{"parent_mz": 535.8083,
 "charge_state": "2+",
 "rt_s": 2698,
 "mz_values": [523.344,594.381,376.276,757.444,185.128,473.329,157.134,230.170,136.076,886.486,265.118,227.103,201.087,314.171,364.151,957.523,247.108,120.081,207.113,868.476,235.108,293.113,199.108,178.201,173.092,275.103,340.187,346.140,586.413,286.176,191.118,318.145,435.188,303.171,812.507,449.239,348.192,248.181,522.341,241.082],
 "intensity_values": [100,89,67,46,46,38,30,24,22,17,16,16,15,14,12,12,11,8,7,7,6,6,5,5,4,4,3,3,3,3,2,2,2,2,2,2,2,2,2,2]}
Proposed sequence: IAEYAFK(tmt) 99%
Precursor mass error: +0.9 ppm
Explained intensity: 85%
Bonds covered: 6 of 6
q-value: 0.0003
Source protein: Isocitrate dehydrogenase [NAD] subunit gamma 1, mitochondrial (Idh3g, P70404)
Protein positions: 200-206
Protein's organism: Mus musculus
Assignments: y1 (376.276); y2 (523.344); y3 (594.381); y4 (757.444); y5 (886.486); y6 (957.523); b2 (185.128); b3 (314.171); y5-H2O (868.476); a2 (157.134); a3 (286.176); internal AE-CO (173.092); internal AE (201.087); internal YA-CO (207.113); internal YA (235.108); internal EY-CO (265.118); internal EY-H2O (275.103); internal EY (293.113); internal AEY-H2O (346.140); internal AEY (364.151); internal AEYA (435.188); immonium F (120.081); immonium Y (136.076); whole tag (230.170)

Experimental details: Derived from Mus musculus. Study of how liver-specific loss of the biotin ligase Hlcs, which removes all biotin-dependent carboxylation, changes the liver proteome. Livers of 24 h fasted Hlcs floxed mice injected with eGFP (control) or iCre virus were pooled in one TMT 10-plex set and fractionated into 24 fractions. Sample details: run type: fraction series; material: liver; genotype: Hlcs floxed; time: 24 h fasted; tmt mix: eGFP-injected control and iCre-injected Hlcs liver knockout; fraction: 13. Proteins were cut into peptides with trypsin. Fragmentation: HCD; instrument: Orbitrap Fusion Lumos.